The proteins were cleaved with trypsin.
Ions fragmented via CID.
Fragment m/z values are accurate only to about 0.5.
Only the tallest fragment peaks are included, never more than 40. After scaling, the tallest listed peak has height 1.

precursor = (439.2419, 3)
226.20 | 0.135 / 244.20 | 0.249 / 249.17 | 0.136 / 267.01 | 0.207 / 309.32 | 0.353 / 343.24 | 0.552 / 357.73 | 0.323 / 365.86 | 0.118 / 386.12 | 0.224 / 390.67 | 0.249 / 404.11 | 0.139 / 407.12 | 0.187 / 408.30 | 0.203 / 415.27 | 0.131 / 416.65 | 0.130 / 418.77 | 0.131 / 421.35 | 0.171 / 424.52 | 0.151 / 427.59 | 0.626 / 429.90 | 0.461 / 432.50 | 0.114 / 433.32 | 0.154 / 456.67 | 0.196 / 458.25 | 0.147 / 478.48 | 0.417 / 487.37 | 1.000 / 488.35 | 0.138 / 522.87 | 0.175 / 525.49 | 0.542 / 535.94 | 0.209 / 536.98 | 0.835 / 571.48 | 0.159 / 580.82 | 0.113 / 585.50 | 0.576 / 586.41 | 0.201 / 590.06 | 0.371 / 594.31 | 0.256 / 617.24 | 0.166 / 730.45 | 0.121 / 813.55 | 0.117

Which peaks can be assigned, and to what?
244.20: y2
343.24: y3
458.25: y4
813.55: y7
407.12: y7++
456.67: y8++
525.49: y9++
590.06: y10++
267.01: b2
404.11: b3
617.24: b5
309.32: b5++
730.45: b6
365.86: b6++
429.90: b7++
487.37: b8++
536.98: b9++
585.50: b10++
226.20: y2-H2O
249.17: b2-H2O
386.12: b3-H2O
478.48: b8-H2O++
433.32: p-H2O+++

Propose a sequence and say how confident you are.
  HEHVNLKDVPK (99%)